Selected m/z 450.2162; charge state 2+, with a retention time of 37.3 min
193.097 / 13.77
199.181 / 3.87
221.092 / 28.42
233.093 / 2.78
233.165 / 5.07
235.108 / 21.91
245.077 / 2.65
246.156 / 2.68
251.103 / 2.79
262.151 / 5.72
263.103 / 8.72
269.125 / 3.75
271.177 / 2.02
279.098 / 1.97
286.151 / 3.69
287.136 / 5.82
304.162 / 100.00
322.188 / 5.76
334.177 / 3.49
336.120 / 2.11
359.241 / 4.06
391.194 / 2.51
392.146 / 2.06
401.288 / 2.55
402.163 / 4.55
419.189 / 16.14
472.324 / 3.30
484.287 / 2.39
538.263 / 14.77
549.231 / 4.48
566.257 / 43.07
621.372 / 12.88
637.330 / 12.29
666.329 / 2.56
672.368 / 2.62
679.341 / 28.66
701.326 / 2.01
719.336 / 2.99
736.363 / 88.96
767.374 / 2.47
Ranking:
1) YGLFDER: 99%
Mods: none; Chemical formula: C41H58N10O13; Monoisotopic mass: 898.4185 Da; Error: -0.7 ppm; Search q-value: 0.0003; Species: Chlorobaculum tepidum; Order not fixed by the main ion series: E6-R7
Marked peaks: 193.097 -> a2 | 221.092 -> b2 | 235.108 -> internal-FD-28 | 245.077 -> internal-DE | 263.103 -> internal-FD | 286.151 -> y2-18 | 287.136 -> y2-17 | 304.162 -> y2 | 334.177 -> b3 | 392.146 -> internal-FDE | 402.163 -> y3-17 | 419.189 -> y3 | 549.231 -> y4-17 | 566.257 -> y4 | 679.341 -> y5 | 719.336 -> y6-17 | 736.363 -> y6

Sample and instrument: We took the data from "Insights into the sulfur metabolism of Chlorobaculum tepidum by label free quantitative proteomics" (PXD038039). Sample from Chlorobaculum tepidum TLS. Conditions of this sample: material: extracellular sulfur globules; time: 40 hours post incubation. For digestion, trypsin was used. MS/MS fragmentation: HCD.